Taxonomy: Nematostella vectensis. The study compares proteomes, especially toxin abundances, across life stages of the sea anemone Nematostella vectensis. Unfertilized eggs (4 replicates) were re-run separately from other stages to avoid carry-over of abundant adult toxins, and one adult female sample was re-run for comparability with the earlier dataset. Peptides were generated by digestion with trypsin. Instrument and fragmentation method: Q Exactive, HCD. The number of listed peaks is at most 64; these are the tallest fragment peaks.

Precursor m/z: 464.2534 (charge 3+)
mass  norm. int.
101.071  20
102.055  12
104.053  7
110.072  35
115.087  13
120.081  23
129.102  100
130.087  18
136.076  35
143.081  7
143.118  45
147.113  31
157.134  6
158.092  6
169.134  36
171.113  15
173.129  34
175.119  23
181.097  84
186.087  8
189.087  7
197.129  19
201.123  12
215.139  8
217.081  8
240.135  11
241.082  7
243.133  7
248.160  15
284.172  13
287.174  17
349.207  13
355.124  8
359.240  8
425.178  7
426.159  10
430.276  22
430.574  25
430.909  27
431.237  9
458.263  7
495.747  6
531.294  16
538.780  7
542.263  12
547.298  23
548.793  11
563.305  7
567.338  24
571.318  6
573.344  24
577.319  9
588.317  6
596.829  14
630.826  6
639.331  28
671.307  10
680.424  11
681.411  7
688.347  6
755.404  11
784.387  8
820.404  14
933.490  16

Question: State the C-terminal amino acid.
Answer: Lysine, written K.

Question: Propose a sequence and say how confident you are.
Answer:
#1 LSEKLDQLDTTK	0.99

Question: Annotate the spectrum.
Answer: 101.071 -> imm(Q), 102.055 -> imm(E), 129.102 -> y1-18, 130.087 -> y1-17, 147.113 -> y1, 173.129 -> a2, 201.123 -> b2, 248.160 -> y2, 349.207 -> y3, 458.263 -> b4, 531.294 -> y9^2, 577.319 -> y5, 630.826 -> y11-17^2, 639.331 -> y11^2, 688.347 -> y6-17, 820.404 -> y7, 933.490 -> y8